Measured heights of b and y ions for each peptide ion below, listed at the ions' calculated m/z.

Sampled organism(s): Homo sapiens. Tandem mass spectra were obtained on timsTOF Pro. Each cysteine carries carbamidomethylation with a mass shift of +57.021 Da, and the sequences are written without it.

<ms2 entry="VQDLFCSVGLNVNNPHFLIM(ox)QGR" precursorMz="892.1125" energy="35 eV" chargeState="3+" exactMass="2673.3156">
<productMz>228.134 343.161 360.199 456.245 507.234 557.795 603.314 614.816 620.318 671.838 721.372 733.403 763.344 778.394 834.936 850.376 863.446 880.471 912.981 949.445 956.497 971.467 1017.530 1028.010 1036.512 1110.046 1114.583 1119.550 1166.588 1222.099 1224.102 1233.593 1288.131</productMz>
<intensity>71.0 100.0 71.0 82.5 83.3 67.5 50.0 72.8 34.2 57.9 50.0 9.6 47.4 37.7 45.6 10.5 93.0 52.6 43.0 43.8 36.8 48.2 36.0 56.2 74.6 82.5 38.6 37.7 45.6 22.8 50.0 36.0 8.8</intensity>
<assignment>"b2" "b3" "y3" "b4" "y4" "y9 2+" "b5" "y10 2+" "y5" "y11 2+" "y12 2+" "y6" "b6" "y13 2+" "y14 2+" "b7" "y15 2+" "y7" "y16 2+" "b8" "y17 2+" "b17 2+" "y8" "b18 2+" "y18 2+" "y19 2+" "y9" "b10" "y20 2+" "b21 2+" "y21 2+" "b11" "y22 2+"</assignment>
</ms2>

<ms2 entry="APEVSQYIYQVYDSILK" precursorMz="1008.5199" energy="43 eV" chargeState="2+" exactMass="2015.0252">
<productMz>260.197 298.140 397.208 460.313 484.240 575.340 612.299 738.403 775.362 837.472 888.446 965.530 1051.510 1128.594 1241.678</productMz>
<intensity>36.3 100.0 50.4 50.4 23.7 20.0 18.5 57.0 94.8 41.5 25.9 83.7 23.7 39.3 8.9</intensity>
<assignment>"y2" "b3" "b4" "y4" "b5" "y5" "b6" "y6" "b7" "y7" "b8" "y8" "b9" "y9" "y10"</assignment>
</ms2>

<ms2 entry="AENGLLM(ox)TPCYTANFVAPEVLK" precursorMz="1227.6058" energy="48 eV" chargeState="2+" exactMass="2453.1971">
<productMz>372.151 485.235 585.361 598.320 656.398 745.355 755.466 846.403 902.535 1016.578 1087.615 1103.486 1608.809</productMz>
<intensity>33.6 38.9 100.0 50.4 31.0 8.9 46.0 40.7 39.8 42.5 20.3 23.9 17.7</intensity>
<assignment>"b4" "b5" "y5" "b6" "y6" "b7" "y7" "b8" "y8" "y9" "y10" "b10" "y14"</assignment>
</ms2>

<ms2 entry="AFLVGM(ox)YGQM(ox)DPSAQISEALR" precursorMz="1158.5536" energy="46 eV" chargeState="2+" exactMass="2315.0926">
<productMz>288.203 332.197 359.240 431.265 488.283 488.287 575.315 635.322 688.399 798.385 816.457 855.407 887.495 983.466 1071.579 1130.501 1186.606 1245.528 1333.642 1500.650 1628.708 1681.785</productMz>
<intensity>49.6 51.2 66.2 37.8 100.0 64.6 63.0 63.8 30.7 40.9 70.1 54.3 18.9 34.6 77.9 41.7 20.5 51.2 66.2 30.7 19.7 33.9</intensity>
<assignment>"y2" "b3" "y3" "b4" "y4" "b5" "y5" "b6" "y6" "b7" "y7" "b8" "y8" "b9" "y10" "b10" "y11" "b11" "y12" "b14" "b15" "y15"</assignment>
</ms2>

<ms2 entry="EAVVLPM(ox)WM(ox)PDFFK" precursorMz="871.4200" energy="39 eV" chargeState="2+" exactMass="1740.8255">
<productMz>294.181 300.155 399.224 512.308 653.329 986.444 1133.479 1230.532 1442.685</productMz>
<intensity>100.0 94.7 83.0 13.8 24.5 24.5 25.5 11.7 36.2</intensity>
<assignment>"y2" "b3" "b4" "b5" "y5" "y7" "y8" "y9" "y11"</assignment>
</ms2>

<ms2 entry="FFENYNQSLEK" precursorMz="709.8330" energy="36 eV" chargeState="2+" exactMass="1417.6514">
<productMz>295.144 424.187 476.271 538.230 604.330 701.293 718.373 881.436 943.394 995.479 1030.427 1124.522 1271.590 1272.553</productMz>
<intensity>83.3 88.5 64.6 28.1 88.5 50.0 100.0 85.4 36.5 52.1 27.1 38.5 20.8 28.1</intensity>
<assignment>"b2" "b3" "y4" "b4" "y5" "b5" "y6" "y7" "b7" "y8" "b8" "y9" "y10" "b10"</assignment>
</ms2>

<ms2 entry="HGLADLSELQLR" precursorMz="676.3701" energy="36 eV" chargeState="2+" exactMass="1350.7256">
<productMz>288.203 416.262 494.236 607.320 658.388 694.352 745.420 858.504 973.531 1044.568 1157.652 1214.674</productMz>
<intensity>86.2 43.8 36.3 42.5 70.0 100.0 70.0 65.0 36.3 25.0 27.5 12.5</intensity>
<assignment>"y2" "y3" "b5" "b6" "y5" "b7" "y6" "y7" "y8" "y9" "y10" "y11"</assignment>
</ms2>

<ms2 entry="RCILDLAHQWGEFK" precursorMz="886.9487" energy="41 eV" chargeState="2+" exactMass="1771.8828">
<productMz>294.181 423.224 430.223 480.245 543.307 658.334 666.325 771.418 794.383 842.455 931.442 979.514 1002.479 1107.573 1115.563 1293.652 1616.789</productMz>
<intensity>40.9 31.4 46.7 100.0 75.2 81.9 56.2 31.4 55.2 78.1 23.8 51.4 27.6 68.6 45.7 10.5 9.5</intensity>
<assignment>"y2" "y3" "b3" "y4" "b4" "b5" "y5" "b6" "y6" "b7" "y7" "b8" "y8" "b9" "y9" "b10" "y13"</assignment>
</ms2>

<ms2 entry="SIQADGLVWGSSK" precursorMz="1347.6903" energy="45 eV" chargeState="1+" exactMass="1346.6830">
<productMz>321.177 329.182 378.198 564.278 663.346 685.352 784.420 833.452 970.499 1019.516 1114.553</productMz>
<intensity>100.0 27.9 50.6 91.2 57.0 50.6 40.5 82.3 29.1 36.7 29.1</intensity>
<assignment>"y3" "b3" "y4" "y5" "y6" "b7" "b8" "y8" "b9" "y10" "b11"</assignment>
</ms2>

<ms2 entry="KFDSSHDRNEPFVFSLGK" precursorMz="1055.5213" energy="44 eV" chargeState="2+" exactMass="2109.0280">
<productMz>317.218 391.198 404.250 551.319 650.387 702.321 817.348 894.508 1216.534 1293.695 1559.724</productMz>
<intensity>59.0 53.9 100.0 87.2 30.8 45.3 44.4 23.9 42.7 96.6 58.1</intensity>
<assignment>"y3" "b3" "y4" "y5" "y6" "b6" "b7" "y8" "b10" "y11" "b13"</assignment>
</ms2>

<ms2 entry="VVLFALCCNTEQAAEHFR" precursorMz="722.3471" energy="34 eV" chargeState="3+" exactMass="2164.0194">
<productMz>199.144 312.228 322.187 459.246 459.297 494.236 530.334 588.289 643.418 659.326 681.796 730.363 761.812 803.448 818.354 853.872 858.422 927.406 983.949 987.464 1033.483 1088.512 1202.555 1362.586 1522.616</productMz>
<intensity>25.3 37.9 7.7 97.2 10.9 15.1 36.1 37.9 16.1 17.9 25.6 20.3 100.0 16.1 24.6 63.1 38.6 84.2 28.4 23.9 23.9 30.5 26.7 14.0 13.7</intensity>
<assignment>"b2" "b3" "y2" "y3" "b4" "y8 2+" "b5" "y4" "b6" "y5" "y11 2+" "y6" "y12 2+" "b7" "y13 2+" "y14 2+" "y7" "y15 2+" "y16 2+" "y8" "y17 2+" "y9" "y10" "y11" "y12"</assignment>
</ms2>

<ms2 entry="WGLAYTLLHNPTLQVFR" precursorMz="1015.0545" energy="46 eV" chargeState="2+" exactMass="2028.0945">
<productMz>428.229 763.446 860.499 918.508 974.542 1055.567 1111.601 1169.610 1224.685 1438.817</productMz>
<intensity>80.6 68.7 74.6 59.7 100.0 85.1 83.6 49.2 100.0 37.3</intensity>
<assignment>"b4" "y6" "y7" "b8" "y8" "b9" "y9" "b10" "y10" "y12"</assignment>
</ms2>